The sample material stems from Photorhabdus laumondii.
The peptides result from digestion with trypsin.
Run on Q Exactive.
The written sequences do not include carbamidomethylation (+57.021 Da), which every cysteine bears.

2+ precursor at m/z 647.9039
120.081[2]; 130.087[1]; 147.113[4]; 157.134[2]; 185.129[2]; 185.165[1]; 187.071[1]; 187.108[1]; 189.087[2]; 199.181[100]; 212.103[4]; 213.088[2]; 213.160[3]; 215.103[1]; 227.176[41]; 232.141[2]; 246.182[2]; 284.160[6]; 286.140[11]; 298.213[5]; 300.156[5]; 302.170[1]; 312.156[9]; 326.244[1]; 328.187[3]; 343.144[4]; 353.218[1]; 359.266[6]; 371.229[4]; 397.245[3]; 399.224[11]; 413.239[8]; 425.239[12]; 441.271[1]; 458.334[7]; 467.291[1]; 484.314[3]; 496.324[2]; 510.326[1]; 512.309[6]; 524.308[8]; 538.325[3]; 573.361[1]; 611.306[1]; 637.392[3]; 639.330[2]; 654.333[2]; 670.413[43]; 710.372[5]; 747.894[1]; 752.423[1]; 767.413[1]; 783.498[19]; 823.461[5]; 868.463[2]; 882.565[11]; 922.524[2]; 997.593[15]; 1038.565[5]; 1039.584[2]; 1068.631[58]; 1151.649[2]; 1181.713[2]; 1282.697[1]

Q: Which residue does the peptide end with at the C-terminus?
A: K = lysine.

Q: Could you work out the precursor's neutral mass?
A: Neutral mass: 1293.793 Da; formula: (m/z − 1.00728) × 2.

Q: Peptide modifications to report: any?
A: Modifications to report: none.

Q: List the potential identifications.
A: LIADVLPDVLVK
Chance of being right: 99%
Alternatives: n/a

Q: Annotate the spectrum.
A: 199.181: a2, 1068.631: y10, 670.413: y6, 227.176: b2, 783.498: y7, 997.593: y9, 425.239: int(DVLP), 399.224: int(IADV), 286.140: int(ADV), 882.565: y8, 312.156: int(PDV), 524.308: int(PDVLV), 413.239: b4, 458.334: y4, 359.266: y3, 512.309: b5, 298.213: b3, 300.156: int(IAD), 147.113: y1, 484.314: a5, 213.160: int(VL), 328.187: int(DVL), 185.129: int(IA), 246.182: y2, 213.088: int(PD), 1181.713: y11, 157.134: int(IA-CO), 185.165: int(VL-CO), 187.071: int(AD), 215.103: int(DV), 130.087: y1-NH3, 573.361: y5, 187.108: int(DV-CO)

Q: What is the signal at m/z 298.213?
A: The identity of the m/z 298.213 peak is b3: the first 3 residues (LIA), charge 1+.